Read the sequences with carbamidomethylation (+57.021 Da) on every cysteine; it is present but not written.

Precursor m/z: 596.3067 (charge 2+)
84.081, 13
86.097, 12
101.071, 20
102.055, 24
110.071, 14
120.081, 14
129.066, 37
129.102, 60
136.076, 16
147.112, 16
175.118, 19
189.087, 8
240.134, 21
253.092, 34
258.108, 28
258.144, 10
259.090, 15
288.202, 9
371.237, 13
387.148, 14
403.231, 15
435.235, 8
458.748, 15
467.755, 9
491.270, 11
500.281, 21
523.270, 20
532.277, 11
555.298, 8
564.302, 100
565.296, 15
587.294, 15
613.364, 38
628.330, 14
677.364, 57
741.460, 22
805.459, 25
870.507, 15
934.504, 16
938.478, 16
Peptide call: GAEEKLEM(ox)IR
Conf.: almost certain
Modified residues: oxidation on M8; Elemental formula: C49H86N14O18S; Intensity explained: 75%; Backbone bonds with an ion: 8 of 9; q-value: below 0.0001; Source protein: 14-3-3 protein epsilon (100114066, A0A7M7H8P9); Protein's organism: Nasonia vitripennis; Neutral mass: 1190.599 Da; Order not fixed by the main ion series: G1-A2
What each peak is: K-NH3 immonium 84.081; L/I immonium 86.097; a2+ 101.071; E immonium 102.055; b2+ 129.066; y1+ 175.118; int EK-H2O 240.134; b3+ 258.108; int EK 258.144; int EE 259.090; y2+ 288.202; y3-CH4SO+ 371.237; b4+ 387.148; y6++ 403.231; y3+ 435.235; y7-H2O++ 458.748; y7++ 467.755; y4-CH4SO+ 500.281; y8-H2O++ 523.270; y8++ 532.277; parent-CH4SO++ 564.302; parent-H2O++ 587.294; y5-CH4SO+ 613.364; b6+ 628.330; y5+ 677.364; y6-CH4SO+ 741.460; y6+ 805.459; y7-CH4SO+ 870.507; y7+ 934.504

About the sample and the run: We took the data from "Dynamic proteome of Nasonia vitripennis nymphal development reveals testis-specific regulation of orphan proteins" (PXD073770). Organism: Nasonia vitripennis. Protein cleavage by trypsin. The experiment used Q Exactive HF as its mass spectrometer.